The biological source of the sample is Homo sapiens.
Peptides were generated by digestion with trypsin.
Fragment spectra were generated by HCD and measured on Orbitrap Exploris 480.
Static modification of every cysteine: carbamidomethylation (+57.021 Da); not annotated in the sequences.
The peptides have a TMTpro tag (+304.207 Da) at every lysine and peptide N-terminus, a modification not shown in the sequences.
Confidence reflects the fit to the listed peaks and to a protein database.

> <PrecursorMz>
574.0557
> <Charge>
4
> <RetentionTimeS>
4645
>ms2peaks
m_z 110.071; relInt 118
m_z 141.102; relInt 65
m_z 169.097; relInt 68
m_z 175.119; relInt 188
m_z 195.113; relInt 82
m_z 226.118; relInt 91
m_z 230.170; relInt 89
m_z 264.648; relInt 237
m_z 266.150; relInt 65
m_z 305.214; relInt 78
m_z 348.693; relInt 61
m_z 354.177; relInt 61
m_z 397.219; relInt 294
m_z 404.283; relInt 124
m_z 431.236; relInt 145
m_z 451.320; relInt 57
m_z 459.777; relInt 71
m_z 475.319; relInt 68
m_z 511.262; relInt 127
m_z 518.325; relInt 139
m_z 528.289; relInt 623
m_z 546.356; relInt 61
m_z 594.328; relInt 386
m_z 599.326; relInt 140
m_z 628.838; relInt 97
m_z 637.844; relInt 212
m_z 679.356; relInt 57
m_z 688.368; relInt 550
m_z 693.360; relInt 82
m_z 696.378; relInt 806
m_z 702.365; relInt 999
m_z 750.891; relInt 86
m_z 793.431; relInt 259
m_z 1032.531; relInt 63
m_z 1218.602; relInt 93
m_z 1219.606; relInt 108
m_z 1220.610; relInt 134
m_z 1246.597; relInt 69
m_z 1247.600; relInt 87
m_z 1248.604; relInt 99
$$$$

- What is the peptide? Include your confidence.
  1. VNPFRPGDSEPPPAPGAQR: secure

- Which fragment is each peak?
  141.102 PA-CO internal
169.097 PA internal
175.119 y1
195.113 PP internal
226.118 APG internal
264.648 y5²⁺
266.150 PPA internal
305.214 tag ion
348.693 y7²⁺
354.177 PGAQ internal
397.219 y8²⁺
404.283 b1
431.236 y4
459.777 b5²⁺
511.262 y15³⁺
518.325 b2
528.289 y5
594.328 b8²⁺
599.326 y6
628.838 b9-H2O²⁺
637.844 b9²⁺
679.356 y7-NH3
693.360 b10-H2O²⁺
696.378 y7
702.365 b10²⁺
750.891 b11²⁺
793.431 y8

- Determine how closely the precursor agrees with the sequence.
  Since the calculated m/z is 574.0557, the error works out to +0.1 ppm.

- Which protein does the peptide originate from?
  Zyxin (ZYX, Q15942), residues 36 to 54.

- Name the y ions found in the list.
  y1, y4, y5, y6, y7, y8 and y15.

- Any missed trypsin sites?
  There are none.